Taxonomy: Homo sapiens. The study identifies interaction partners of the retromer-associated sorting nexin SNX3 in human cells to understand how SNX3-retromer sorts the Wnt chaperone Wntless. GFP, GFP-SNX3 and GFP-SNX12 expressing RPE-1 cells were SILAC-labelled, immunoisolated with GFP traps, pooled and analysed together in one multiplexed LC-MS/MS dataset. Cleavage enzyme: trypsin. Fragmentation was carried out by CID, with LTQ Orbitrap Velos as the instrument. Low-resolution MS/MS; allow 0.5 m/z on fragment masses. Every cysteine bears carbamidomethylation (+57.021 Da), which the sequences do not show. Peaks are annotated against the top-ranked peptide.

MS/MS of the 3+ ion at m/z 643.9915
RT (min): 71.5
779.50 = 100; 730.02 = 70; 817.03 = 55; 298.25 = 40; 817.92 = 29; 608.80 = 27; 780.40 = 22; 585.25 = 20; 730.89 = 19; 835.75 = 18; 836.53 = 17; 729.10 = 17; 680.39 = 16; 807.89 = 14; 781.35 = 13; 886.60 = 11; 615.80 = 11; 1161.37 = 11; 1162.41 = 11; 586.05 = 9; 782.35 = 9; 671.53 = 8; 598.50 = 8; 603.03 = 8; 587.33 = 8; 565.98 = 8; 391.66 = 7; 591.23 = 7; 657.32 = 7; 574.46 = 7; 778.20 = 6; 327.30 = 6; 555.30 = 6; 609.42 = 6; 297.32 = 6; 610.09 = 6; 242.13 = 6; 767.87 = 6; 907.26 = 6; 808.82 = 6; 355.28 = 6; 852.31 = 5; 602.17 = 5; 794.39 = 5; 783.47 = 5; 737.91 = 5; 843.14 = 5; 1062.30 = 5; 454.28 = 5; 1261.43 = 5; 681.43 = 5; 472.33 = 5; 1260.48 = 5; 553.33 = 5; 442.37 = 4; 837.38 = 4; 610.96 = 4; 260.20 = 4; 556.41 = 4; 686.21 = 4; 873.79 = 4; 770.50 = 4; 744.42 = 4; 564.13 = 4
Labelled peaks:
242.13 → b3-H2O
260.20 → b3
298.25 → y2
355.28 → b4-H2O
472.33 → b5
553.33 → b6-H2O
587.33 → y9(2+)
615.80 → y10(2+)
657.32 → y5
671.53 → y11-H2O(2+)
680.39 → y11(2+)
730.02 → y12(2+)
779.50 → y13(2+)
794.39 → y6
807.89 → b15-H2O(2+)
817.03 → b15(2+)
835.75 → y14(2+)
886.60 → y15(2+)
Possible identities: {"TGTIVVEGHELHDEDIR[Label:13C(6)15N(4)]": "confident"}
Molecular formula: C75[13C]6H130N20[15N]4O30; Calculated mass: 1928.9467 Da; Bonds covered: 10 of 16; Protein match: Isoleucine--tRNA ligase, cytoplasmic (IARS1, P41252); Taxon: Homo sapiens; Neutral mass: 1928.953 Da; Stretches of unproven order: T1-G2, H9-L11, D13-D15, I16-R17